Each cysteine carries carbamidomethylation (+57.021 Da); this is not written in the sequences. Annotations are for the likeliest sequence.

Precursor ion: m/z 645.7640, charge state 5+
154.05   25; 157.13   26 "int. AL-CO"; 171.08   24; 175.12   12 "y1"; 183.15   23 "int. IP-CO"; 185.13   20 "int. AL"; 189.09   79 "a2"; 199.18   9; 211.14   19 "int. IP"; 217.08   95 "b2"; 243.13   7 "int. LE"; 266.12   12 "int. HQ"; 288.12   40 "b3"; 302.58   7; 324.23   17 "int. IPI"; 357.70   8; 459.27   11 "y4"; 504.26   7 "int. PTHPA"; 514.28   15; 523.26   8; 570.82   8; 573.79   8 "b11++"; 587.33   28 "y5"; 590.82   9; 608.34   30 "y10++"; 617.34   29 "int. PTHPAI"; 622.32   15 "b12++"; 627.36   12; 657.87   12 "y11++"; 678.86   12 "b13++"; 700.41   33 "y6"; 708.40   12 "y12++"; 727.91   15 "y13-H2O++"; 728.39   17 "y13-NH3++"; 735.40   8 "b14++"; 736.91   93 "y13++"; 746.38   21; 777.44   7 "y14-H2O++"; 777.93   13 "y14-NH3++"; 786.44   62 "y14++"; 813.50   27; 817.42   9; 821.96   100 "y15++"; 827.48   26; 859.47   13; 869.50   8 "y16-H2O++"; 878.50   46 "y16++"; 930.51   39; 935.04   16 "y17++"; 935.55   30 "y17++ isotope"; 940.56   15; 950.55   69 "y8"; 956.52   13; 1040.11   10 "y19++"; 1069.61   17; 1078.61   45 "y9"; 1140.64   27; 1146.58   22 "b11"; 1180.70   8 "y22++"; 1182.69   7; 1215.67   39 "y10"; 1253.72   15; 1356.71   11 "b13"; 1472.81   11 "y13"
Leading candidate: SEALEPTHPAIPILLAVGTVHQHLIQNGLR - very high
Bonds covered: 19 of 29 | Taxon: Cajanus cajan | Neutral mass: 3223.784 Da

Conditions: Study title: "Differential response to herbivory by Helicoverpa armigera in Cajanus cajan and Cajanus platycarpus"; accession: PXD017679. Organism of origin: Cajanus cajan. Sample details: material: leaf. The sample was digested using trypsin. Data were collected on Q Exactive HF.